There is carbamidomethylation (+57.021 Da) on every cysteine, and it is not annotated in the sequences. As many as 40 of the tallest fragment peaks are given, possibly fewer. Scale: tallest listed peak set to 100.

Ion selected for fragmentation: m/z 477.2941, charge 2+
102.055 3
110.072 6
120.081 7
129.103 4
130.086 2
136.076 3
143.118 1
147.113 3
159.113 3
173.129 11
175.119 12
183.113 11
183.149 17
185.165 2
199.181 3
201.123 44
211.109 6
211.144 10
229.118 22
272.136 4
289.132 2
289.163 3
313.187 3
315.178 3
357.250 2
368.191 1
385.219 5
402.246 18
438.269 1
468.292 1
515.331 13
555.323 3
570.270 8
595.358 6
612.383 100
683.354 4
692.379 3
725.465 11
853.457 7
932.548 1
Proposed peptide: EVIPILNR (99%)
Modified residues: none; Precursor mass error: +3.2 ppm; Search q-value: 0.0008; Neutral mass: 952.574 Da; Stretches of unproven order: E1-V2
Peak identities: 175.119 [y1], 289.163 [y2], 402.246 [y3], 515.331 [y4], 612.383 [y5], 725.465 [y6], 229.118 [b2], 272.136 [y2-17], 385.219 [y3-17], 595.358 [y5-17], 211.109 [b2-18], 102.055 [a1], 201.123 [a2], 468.292 [parent-18^2], 183.149 [int. IP-28], 211.144 [int. IP], 438.269 [int. PILN]

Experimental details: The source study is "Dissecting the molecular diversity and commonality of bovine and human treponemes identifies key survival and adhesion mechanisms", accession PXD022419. Experimental condition: organism: Treponema pedis; material: cell pellet. Digestion was done with trypsin. The mass spectrometer used for acquisition was Q Exactive.